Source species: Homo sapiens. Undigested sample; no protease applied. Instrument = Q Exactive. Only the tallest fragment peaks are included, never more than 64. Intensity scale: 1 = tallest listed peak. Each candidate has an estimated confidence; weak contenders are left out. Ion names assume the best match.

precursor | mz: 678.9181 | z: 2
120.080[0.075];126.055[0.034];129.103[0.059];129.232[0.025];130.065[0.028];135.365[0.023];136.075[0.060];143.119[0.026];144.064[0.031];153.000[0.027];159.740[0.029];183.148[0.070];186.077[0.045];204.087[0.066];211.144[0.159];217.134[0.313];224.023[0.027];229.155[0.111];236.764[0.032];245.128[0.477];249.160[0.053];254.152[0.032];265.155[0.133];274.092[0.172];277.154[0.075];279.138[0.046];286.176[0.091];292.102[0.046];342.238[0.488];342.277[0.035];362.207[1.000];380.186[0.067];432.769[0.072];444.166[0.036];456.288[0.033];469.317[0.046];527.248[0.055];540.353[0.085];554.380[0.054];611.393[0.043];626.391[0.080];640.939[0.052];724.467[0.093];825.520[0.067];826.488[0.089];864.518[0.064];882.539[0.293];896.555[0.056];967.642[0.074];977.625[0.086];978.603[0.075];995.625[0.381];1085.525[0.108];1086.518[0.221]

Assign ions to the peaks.
265.155 is y2+ | 362.207 is y3+ | 469.317 is b5+ | 540.353 is b6+ | 611.393 is b7+ | 724.467 is b8+ | 825.520 is b9+ | 882.539 is b10+ | 995.625 is b11+ | 432.769 is b10-H2O++ | 977.625 is b11-H2O+ | 978.603 is b11-NH3+ | 143.119 is a2+ | 183.148 is internal-LP-CO | 211.144 is internal-LP | 217.134 is internal-PF-CO | 245.128 is internal-PF | 286.176 is internal-ALT | 120.080 is imm. F

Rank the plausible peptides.
  VAAKVAALTGLPFV 99%

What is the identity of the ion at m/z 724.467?
At m/z 724.467 the ion is b8+, which denotes the first 8 residues (VAAKVAAL), charge 1+.

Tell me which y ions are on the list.
y2 and y3.